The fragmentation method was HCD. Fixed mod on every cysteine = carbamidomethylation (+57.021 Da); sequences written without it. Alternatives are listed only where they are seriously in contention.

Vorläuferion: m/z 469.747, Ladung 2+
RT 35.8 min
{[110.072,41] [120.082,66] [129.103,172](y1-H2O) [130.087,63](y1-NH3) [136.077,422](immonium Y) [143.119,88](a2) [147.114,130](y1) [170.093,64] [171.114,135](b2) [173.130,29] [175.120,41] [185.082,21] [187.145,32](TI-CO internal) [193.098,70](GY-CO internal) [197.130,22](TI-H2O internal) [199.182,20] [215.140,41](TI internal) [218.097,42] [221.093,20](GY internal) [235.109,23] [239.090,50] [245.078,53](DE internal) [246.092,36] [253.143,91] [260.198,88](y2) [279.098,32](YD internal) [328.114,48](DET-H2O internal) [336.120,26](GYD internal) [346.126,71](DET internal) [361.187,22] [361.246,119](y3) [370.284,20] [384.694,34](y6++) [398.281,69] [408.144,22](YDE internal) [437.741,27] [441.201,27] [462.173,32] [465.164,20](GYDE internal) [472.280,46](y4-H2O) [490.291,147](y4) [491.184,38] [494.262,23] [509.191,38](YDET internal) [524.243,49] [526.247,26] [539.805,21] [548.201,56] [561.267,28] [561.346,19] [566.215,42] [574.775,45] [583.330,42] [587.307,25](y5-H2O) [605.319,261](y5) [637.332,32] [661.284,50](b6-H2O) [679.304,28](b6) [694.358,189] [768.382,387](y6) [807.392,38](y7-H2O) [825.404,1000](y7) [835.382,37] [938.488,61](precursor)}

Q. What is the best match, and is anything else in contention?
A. LGYDETIK (99%)

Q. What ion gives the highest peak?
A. Peak at m/z 825.404, assigned y7: the last 7 residues (GYDETIK), charge 1+.